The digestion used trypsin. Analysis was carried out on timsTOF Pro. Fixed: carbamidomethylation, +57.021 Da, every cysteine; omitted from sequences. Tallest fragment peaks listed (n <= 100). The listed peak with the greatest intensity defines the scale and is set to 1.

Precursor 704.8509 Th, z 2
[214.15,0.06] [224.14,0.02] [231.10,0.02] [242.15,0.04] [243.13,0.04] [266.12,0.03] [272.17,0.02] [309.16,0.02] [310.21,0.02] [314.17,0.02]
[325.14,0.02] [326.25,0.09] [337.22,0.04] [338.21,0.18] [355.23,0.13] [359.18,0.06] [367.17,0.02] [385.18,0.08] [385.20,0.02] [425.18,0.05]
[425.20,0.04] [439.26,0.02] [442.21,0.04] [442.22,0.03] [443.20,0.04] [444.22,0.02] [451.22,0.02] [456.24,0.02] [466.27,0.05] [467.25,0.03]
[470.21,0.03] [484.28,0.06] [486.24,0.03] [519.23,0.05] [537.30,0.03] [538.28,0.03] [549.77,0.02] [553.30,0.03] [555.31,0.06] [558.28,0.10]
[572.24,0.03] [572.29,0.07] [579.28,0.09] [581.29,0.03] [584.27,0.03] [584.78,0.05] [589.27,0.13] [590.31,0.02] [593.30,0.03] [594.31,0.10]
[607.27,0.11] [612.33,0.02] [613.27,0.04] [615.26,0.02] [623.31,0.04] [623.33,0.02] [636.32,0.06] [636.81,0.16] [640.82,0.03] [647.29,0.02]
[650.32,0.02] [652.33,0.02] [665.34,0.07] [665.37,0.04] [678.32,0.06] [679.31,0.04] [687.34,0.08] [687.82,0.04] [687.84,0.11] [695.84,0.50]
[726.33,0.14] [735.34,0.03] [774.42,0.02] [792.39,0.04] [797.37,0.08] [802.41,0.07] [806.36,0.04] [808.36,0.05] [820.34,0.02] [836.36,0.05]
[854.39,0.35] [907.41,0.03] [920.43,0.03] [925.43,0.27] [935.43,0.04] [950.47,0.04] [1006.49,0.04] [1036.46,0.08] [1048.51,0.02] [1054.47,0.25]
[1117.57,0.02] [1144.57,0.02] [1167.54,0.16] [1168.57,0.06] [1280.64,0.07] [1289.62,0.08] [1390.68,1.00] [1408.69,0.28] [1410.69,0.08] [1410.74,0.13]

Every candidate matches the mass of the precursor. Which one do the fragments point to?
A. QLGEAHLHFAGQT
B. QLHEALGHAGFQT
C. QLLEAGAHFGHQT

The answer is QLLEAGAHFGHQT, option C. Matching b and y ions: 8 for A, 9 for B and 19 for C.

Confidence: 99%
Annotation: 214.15 = a2 | 224.14 = b2-H2O | 231.10 = y2-NH3 | 242.15 = b2 | 243.13 = LE internal | 314.17 = LEA internal | 337.22 = b3-H2O | 338.21 = b3-NH3 | 355.23 = b3 | 367.17 = y3-H2O | 385.18 = y3 | 425.18 = y4-NH3 | 442.21 = y4 | 466.27 = b4-H2O | 467.25 = b4-NH3 | 470.21 = FGHQ internal | 484.28 = b4 | 519.23 = y10-NH3²⁺ | 537.30 = b5-H2O | 538.28 = b5-NH3 | 555.31 = b5 | 572.24 = y5-NH3 | 572.29 = b11-H2O²⁺ | 581.29 = b11²⁺ | 584.27 = y11²⁺ | 589.27 = y5 | 612.33 = b6 | 636.32 = b12-H2O²⁺ | 636.81 = b12-NH3²⁺ | 640.82 = y12²⁺ | 665.37 = b7-H2O | 695.84 = precursor-H2O²⁺ | 726.33 = y6 | 797.37 = y7 | 802.41 = b8-H2O | 836.36 = y8-H2O | 854.39 = y8 | 907.41 = y9-H2O | 925.43 = y9 | 950.47 = b9-NH3 | 1006.49 = b10-H2O | 1036.46 = y10-H2O | 1054.47 = y10 | 1144.57 = b11-NH3 | 1167.54 = y11 | 1280.64 = y12 | 1289.62 = b12 | 1408.69 = precursor